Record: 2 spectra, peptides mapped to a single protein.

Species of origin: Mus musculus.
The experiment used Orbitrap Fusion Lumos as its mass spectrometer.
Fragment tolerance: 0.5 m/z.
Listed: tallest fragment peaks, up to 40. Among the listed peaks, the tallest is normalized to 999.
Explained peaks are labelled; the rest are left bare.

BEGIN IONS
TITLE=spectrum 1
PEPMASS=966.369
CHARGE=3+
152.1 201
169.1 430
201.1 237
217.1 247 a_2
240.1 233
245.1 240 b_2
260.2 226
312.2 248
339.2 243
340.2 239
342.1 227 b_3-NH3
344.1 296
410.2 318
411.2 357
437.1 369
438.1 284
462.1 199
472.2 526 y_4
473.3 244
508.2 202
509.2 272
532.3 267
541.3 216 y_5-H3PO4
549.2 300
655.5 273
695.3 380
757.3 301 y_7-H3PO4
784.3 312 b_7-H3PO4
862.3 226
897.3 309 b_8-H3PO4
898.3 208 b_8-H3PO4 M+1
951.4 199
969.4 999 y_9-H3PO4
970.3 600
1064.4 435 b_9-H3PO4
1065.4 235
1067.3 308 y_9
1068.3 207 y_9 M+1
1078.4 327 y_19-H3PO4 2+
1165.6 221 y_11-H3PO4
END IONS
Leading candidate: DENERAS(ph)LS(ph)PMDEPVPDSES(ph)PVEK [0.95] / DENERAS(ph)LS(ph)PMDEPVPDS(ph)ESPVEK [0.05]
The site of the modification is ambiguous.

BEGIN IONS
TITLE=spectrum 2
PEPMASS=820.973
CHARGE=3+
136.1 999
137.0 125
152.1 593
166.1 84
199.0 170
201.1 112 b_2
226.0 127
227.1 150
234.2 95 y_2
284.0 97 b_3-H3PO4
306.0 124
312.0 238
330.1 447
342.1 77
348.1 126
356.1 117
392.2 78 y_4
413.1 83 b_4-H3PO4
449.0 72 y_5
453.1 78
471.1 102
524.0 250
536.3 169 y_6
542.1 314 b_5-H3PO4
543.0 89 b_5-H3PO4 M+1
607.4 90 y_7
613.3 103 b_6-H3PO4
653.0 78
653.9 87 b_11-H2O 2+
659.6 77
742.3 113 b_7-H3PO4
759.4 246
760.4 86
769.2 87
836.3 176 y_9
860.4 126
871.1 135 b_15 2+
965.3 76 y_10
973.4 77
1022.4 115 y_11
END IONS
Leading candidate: AET(ph)EEAEEPEEDGEDNASGSASK [0.99]

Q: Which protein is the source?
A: Microtubule-associated protein 1B (Map1b, P14873).